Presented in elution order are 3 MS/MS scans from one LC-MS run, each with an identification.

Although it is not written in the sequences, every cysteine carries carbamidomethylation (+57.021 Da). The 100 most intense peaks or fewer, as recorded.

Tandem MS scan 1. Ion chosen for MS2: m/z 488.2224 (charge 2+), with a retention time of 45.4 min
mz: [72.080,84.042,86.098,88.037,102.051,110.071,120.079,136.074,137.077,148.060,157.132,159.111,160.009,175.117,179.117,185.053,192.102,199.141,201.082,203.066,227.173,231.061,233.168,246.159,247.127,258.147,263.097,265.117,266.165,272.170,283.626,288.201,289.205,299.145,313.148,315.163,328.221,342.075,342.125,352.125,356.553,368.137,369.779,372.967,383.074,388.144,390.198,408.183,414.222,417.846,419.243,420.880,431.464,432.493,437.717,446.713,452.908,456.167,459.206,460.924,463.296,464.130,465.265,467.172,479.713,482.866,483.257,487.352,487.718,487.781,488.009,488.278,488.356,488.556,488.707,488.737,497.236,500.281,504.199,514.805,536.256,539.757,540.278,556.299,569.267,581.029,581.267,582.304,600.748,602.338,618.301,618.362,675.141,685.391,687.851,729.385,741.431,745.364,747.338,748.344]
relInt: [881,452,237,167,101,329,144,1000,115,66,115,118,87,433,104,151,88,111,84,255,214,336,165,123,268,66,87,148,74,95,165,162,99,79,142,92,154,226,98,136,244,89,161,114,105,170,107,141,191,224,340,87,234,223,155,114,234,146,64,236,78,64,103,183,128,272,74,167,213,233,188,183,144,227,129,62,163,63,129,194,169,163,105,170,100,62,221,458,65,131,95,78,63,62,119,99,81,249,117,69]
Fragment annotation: 175.12: y1 +R; 288.20: y2 +I; 419.24: y3 +M; 582.30: y4 +Y; 745.36: y5 +Y; 231.06: b2 +DD; 88.04: a1; 203.07: a2; 86.10: L/I immonium; 136.07: Y immonium; 137.08: Y immonium M+1
Proposed peptide: DDYYMIR (0.90)
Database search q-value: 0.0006
Protein match: Dimethyl sulfoxide reductase (dmsA, I3R6N6)

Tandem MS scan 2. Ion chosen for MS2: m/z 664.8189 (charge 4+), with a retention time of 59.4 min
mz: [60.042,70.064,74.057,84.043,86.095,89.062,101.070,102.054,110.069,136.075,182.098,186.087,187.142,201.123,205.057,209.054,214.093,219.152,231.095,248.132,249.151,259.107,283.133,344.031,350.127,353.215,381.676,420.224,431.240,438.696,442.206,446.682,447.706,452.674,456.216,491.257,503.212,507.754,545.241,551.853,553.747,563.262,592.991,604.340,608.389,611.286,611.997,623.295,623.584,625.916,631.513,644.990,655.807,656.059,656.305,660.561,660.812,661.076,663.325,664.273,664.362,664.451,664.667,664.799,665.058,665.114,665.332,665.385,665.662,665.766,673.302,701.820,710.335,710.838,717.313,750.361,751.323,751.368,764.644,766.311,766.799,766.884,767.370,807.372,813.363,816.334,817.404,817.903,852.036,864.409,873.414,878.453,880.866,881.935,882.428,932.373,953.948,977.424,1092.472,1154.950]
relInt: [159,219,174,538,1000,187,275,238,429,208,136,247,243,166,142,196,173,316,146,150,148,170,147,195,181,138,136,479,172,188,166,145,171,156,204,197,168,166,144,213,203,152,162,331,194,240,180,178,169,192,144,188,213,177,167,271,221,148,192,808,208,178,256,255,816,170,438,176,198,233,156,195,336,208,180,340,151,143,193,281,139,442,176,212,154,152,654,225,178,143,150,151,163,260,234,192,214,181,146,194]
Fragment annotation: 420.22: y4; 491.26: y5 +A; 604.34: y6 +I; 507.75: y9^2 +HCI; 710.34: y12^2 +EFE; 766.88: y13^2 +I; 817.40: y14^2 +T; 881.94: y15^2 +E; 953.95: y17^2 +GS; 750.36: b8; 807.37: b9 +G; 447.71: b10^2 +S; 701.82: y12-17^2; 873.41: y15-17^2; 438.70: b10-18^2; 553.75: b12-18^2; 813.36: b16-17^2; 660.56: precursor-17^4; 84.04: E-18 immonium; 86.10: L/I immonium; 101.07: Q immonium; 102.05: E immonium; 110.07: H immonium; 660.81: precursor-17^4 M+1; 710.84: y12^2 M+1; 751.37: b8 M+1; 817.90: y14^2 M+1
Proposed peptide: IAHGGEGQGSETIEFEHCIIATGSR (0.90)
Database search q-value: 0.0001
Protein match: Dihydrolipoyl dehydrogenase (pdhD, I3R8Q9)

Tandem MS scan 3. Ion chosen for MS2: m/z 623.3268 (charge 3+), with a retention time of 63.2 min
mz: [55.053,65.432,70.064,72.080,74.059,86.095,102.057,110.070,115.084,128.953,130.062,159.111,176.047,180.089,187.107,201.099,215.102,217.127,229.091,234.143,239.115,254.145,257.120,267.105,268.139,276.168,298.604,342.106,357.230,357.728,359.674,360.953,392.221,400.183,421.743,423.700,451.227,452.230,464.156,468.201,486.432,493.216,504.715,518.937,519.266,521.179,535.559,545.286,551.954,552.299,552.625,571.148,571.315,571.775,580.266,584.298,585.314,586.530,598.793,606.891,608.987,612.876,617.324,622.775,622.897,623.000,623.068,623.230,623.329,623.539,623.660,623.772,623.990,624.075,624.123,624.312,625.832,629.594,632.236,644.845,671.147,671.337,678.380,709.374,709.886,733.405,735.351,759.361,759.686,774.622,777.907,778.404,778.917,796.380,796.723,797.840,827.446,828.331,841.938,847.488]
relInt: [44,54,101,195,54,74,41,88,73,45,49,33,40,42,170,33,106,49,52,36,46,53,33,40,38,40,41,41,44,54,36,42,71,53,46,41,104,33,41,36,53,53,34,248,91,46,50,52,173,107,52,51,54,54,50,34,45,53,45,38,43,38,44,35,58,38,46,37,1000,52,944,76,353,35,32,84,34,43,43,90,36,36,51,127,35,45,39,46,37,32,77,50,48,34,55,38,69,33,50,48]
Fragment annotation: 357.23: y6^2; 421.74: y7^2 +E; 571.32: y10^2 +AVE; 644.85: y11^2 +F; 709.37: y12^2 +E; 777.91: y13^2 +H; 518.94: y13^3; 827.45: y14^2 +V; 215.10: b2 +DV; 451.23: b4 +VH; 580.27: b5 +E; 187.11: a2; 617.32: precursor-18^3; 70.06: P immonium; 72.08: V immonium; 74.06: T immonium; 86.10: L/I immonium; 110.07: H immonium; 452.23: b4 M+1; 519.27: y13^3 M+1; 778.40: y13^2 M+1
Proposed peptide: DVVHEFAVEEIRPTAR (0.90)
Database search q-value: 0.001
Protein match: Acyl-CoA dehydrogenase (caiA, I3R844)

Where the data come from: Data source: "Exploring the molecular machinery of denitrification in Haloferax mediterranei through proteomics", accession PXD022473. Organism: Haloferax mediterranei ATCC 33500. The proteins were cleaved with trypsin. Fragmentation mode: CID.